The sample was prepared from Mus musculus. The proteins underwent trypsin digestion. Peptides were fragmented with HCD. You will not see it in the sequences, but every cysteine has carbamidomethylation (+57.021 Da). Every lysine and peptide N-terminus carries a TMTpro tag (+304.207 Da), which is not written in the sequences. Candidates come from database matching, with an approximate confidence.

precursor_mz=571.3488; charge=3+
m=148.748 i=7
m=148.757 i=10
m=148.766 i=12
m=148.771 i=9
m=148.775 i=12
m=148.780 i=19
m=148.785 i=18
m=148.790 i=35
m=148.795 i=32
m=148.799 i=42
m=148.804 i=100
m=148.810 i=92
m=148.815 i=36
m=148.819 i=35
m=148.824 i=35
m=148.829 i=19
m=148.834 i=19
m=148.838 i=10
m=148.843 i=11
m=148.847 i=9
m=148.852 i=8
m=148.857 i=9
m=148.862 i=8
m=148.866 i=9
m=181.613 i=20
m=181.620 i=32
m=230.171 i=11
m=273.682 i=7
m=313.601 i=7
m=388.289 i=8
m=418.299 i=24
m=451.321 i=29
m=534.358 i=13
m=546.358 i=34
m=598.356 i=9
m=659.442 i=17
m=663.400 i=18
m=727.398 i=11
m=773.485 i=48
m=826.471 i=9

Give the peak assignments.
451.321  y_1 +K
598.356  y_2 +M[+15.9949]
727.398  y_3 +E
826.471  y_4 +V
418.299  b_1 +L
546.358  b_2 +Q
659.442  b_3 +L
773.485  b_4 +N
534.358  y_2-CH4SO
663.400  y_3-CH4SO

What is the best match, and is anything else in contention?
LQLNIVEM[+15.9949]K (99%)

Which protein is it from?
N(G),N(G)-dimethylarginine dimethylaminohydrolase 1 (Ddah1, Q9CWS0), residues 112 to 120.

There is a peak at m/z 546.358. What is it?
m/z 546.358, ion b_2, the first 2 residues (LQ), charge 1+.

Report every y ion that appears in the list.
y1, y2, y3 and y4.

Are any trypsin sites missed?
Count: 0.